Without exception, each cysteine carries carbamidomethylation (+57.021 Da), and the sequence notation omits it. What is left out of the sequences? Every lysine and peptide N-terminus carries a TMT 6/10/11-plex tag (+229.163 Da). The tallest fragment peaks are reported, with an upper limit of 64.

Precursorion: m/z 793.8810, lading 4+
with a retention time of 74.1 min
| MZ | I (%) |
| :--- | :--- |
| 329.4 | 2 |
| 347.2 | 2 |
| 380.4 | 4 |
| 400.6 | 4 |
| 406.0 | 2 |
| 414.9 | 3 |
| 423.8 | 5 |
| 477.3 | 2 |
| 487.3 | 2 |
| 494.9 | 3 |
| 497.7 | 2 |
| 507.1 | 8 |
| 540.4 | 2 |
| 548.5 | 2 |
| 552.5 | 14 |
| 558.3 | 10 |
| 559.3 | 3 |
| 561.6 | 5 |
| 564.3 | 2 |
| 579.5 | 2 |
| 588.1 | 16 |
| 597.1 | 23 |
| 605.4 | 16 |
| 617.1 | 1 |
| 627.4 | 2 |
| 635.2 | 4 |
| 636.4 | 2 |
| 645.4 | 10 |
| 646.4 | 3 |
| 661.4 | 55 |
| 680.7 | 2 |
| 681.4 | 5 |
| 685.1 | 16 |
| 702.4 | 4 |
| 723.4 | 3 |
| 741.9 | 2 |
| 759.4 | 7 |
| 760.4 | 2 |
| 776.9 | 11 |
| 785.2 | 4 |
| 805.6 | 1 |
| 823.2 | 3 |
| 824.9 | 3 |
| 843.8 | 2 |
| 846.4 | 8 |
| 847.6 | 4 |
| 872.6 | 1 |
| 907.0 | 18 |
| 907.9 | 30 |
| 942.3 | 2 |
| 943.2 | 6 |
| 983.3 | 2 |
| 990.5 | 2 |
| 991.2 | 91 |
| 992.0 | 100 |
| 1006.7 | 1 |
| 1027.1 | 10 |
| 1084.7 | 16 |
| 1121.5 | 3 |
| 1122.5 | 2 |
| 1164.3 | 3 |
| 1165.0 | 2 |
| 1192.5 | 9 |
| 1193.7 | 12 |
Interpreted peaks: y15++ at 907.0 | y17++ +PA at 991.2 | y17+++ at 661.4 | y18+++ +A at 685.1 | y20++ +CD at 1164.3 | b3 +VAS at 487.3 | b4 +A at 558.3 | b5 +S at 645.4 | b6 +G at 702.4 | b7 +G at 759.4 | b8 +S at 846.4 | b10 +CD at 1121.5 | b11 +A at 1192.5 | b4 isotope at 559.3 | b5 isotope at 646.4 | b7 isotope at 760.4 | b10 isotope at 1122.5
Peptide: VASASGGSCDAPAPAPFNHRPGRPYCPF
Match confidence: very strong, 99%
Competing matches: nothing close
Calculated mass: 3171.4970 Da; Mass error: -0.7 ppm; Explained intensity: 41%; Bond coverage: 9 of 27; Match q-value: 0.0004; Taxon: Mus musculus; Measured neutral mass: 3171.495 Da; Cleavage: one end was not made by the enzyme; Order taken from the database: V1-S3, C9-D10, P12-A13, P14-F28

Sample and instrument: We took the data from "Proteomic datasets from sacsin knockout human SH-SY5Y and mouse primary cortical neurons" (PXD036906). Origin (species): Mus musculus. Digestion was done with trypsin. Fragment ions were generated by CID. The fragment scans are low resolution (about ±0.5 m/z).